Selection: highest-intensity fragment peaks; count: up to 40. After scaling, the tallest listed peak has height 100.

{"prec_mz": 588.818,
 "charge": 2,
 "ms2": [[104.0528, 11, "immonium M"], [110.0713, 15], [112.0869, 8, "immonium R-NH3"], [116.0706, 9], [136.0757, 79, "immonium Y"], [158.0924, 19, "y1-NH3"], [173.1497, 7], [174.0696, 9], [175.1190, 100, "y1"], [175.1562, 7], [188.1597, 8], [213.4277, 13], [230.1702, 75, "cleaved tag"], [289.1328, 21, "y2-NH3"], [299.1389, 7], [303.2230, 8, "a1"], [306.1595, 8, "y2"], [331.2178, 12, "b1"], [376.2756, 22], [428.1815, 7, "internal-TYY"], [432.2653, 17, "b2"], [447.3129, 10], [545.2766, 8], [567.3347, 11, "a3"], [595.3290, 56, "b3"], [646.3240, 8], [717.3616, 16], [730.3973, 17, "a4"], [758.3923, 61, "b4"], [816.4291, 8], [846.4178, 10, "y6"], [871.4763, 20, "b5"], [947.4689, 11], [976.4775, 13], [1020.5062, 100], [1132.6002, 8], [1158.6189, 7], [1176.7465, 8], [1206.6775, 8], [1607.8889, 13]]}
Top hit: [TMT6plex]-TTYYIMR (99%)
Modified residues: a TMT 6/10/11-plex tag on the N-terminus
Explained intensity: 63%
Bonds covered: 6 of 6
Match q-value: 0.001
Protein: Phosphoglucomutase-like protein 5 (PGM5, Q15124)
Residues: 442-448
Observed mass: 1175.621 Da

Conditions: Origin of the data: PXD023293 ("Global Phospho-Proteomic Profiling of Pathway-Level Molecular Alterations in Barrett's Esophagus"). The analysed material came from Homo sapiens. Enzyme: trypsin. Instrument = Q Exactive HF-X. Note that fragments of known charge are reported as if singly charged.